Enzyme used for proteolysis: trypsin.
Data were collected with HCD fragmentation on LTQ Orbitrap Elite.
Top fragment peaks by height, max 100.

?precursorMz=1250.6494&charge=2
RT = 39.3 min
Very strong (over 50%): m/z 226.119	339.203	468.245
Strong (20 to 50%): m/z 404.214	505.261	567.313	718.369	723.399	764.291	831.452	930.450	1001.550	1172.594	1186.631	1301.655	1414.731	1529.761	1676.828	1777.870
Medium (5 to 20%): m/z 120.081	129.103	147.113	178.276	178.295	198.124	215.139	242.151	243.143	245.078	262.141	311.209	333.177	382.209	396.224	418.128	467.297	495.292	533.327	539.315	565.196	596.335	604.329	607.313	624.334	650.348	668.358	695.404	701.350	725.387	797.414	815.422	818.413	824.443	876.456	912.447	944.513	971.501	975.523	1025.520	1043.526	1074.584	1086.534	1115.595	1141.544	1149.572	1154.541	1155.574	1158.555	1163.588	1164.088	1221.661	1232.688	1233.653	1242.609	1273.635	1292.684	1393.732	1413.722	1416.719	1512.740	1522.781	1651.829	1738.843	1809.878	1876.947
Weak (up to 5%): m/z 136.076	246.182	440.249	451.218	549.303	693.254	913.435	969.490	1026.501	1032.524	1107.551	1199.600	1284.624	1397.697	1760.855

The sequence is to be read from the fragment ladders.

Neutral mass 2499.284 Da (precursor m/z 1250.6494, 2+).

y series, read from the C-terminus, starting from water plus a proton (19.018):
y1 147.113: +128.095 = K
y2 262.141: +115.028 = D
y3 333.177: +71.036 = A
y4 404.214: +71.037 = A
y5 505.261: +101.047 = T
y6 604.329: +99.068 = V
y7 718.369: +114.040 = N
y8 831.452: +113.083 = L/I
y10 1001.550: +170.098 = a gap that may be A + V, or G + L/I (this step gives no order)
y11 1115.595: +114.045 = N
y12 1186.631: +71.036 = A
y13 1301.655: +115.024 = D
y14 1414.731: +113.076 = L/I
y15 1529.761: +115.030 = D
y16 1676.828: +147.067 = F
y17 1777.870: +101.042 = T
y18 1876.947: +99.077 = V
Final y -> MH+: 623.34 = a stretch that the mass alone does not identify

Reading from the N-terminal end, the b series starts at a proton (1.007):
b 382.209: +381.202 = a stretch that the mass alone does not identify
b 495.292: +113.083 = L/I
b 624.334: +129.042 = E
b 723.399: +99.065 = V
b 824.443: +101.044 = T
b 971.501: +147.058 = F
b 1086.534: +115.033 = D
b 1199.600: +113.066 = L/I

These steps get as far as {381.202}LEVTFDLDAN{170.098}LNVTAADK, leaving the gaps open. I and L are not distinguished.

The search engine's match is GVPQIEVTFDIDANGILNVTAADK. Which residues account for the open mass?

GVPQ weighs 381.201, for the gap of 381.202.
GI weighs 170.106, for the gap of 170.098.
Total: 2499.286 Da calculated, 2499.284 Da from the precursor.

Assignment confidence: high, 99%
Fragment assignments: y5 (505.261); int(PQIEV) (567.313); y13 (1301.655); y22++ (1172.594); y17 (1777.870); y14 (1414.731); y8 (831.452); y7 (718.369); y15 (1529.761); y12 (1186.631); y16 (1676.828); y10 (1001.550); y18-NH3++ (930.450); y4 (404.214); b7 (723.399); b6 (624.334); b5 (495.292); y11 (1115.595); y3 (333.177); int(PQIEVT) (668.358); y6 (604.329); y2 (262.141); y18 (1876.947); y22-NH3++ (1164.088); a2 (129.103); y1 (147.113); b8 (824.443); b4 (382.209); a7 (695.404); a6 (596.335); b10 (1086.534); b16-H2O (1651.829); y9 (944.513); Imm-F (120.081); y22-H2O++ (1163.588); b9 (971.501); y15-NH3 (1512.740); b6-NH3 (607.313); y7-NH3 (701.350); y17-NH3 (1760.855); y14-NH3 (1397.697); b11 (1199.600); y13-NH3 (1284.624)